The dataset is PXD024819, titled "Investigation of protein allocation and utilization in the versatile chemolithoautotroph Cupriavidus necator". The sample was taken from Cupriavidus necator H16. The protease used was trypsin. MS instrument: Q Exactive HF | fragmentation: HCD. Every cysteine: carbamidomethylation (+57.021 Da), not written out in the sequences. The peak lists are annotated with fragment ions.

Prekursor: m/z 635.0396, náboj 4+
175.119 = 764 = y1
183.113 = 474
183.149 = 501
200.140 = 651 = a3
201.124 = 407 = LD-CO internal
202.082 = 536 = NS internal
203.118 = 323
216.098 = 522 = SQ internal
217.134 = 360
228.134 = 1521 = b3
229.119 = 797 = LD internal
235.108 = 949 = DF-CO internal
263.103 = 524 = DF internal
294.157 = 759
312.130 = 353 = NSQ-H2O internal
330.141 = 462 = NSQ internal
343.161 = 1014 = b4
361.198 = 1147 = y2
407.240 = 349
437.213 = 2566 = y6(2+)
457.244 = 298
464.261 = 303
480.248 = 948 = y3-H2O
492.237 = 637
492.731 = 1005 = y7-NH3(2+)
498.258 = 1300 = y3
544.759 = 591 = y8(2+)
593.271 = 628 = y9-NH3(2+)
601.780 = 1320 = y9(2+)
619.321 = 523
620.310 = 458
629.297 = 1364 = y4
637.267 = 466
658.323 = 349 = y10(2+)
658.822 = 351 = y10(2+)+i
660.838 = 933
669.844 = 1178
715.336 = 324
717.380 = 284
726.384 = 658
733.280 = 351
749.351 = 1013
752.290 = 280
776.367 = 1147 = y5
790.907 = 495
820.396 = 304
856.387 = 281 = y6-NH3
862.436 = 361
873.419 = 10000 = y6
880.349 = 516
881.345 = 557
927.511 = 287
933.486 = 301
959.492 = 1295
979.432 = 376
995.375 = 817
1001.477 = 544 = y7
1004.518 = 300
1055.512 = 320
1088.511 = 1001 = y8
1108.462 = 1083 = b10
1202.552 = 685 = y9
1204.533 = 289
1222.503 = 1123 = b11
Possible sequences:
- GGLDFMKDDENINSQPFMHWR (0.99)
Elemental formula: C111H161N31O34S2 | Theoretical neutral mass: 2536.1264 Da | Mass error: +1.2 ppm | Explained intensity: 68% | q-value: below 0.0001 | Precursor neutral mass: 2536.129 Da | Residues whose order the peaks leave open: G1-L3, F5-E10
Probably mixed in: VGHIGLYRDPETLEPIEYYFK, 4+, precursor 635.58. Ions: b3 (294.157), b4 (407.240), y3 (457.244), b5 (464.261), y4 (620.310), y5 (749.351), y6 (862.436), y7 (959.492)